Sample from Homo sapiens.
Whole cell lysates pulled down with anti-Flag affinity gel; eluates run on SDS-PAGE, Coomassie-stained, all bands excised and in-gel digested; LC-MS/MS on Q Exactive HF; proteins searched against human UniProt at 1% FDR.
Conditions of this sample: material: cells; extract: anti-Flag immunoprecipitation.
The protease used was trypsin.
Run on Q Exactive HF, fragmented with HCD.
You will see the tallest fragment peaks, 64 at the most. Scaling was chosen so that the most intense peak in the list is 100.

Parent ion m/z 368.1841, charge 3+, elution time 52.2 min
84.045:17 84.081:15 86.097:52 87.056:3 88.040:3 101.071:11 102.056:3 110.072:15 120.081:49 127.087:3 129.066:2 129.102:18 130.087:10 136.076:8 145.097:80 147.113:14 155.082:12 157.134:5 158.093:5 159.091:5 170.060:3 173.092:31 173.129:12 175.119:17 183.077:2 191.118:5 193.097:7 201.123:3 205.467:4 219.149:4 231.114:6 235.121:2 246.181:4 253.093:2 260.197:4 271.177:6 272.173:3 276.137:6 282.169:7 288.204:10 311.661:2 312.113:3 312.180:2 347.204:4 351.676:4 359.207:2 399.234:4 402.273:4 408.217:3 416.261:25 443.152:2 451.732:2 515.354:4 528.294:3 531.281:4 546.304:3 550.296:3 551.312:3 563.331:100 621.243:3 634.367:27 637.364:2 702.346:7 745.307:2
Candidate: EASIC[+71.0371]HMLK, favoured
Measured neutral mass: 1101.530 Da
Annotated peaks: 84.045 immonium E-H2O; 84.081 immonium K-NH3; 86.097 immonium L/I; 102.056 a1; 110.072 immonium H; 129.102 y1-H2O; 130.087 y1-NH3; 147.113 y1; 173.092 a2; 183.077 b2-H2O; 260.197 y2; 351.676 y5(2+); 408.217 y6(2+); 443.152 internal-C[+71.0371]HM; 451.732 y7(2+); 528.294 y4; 702.346 y5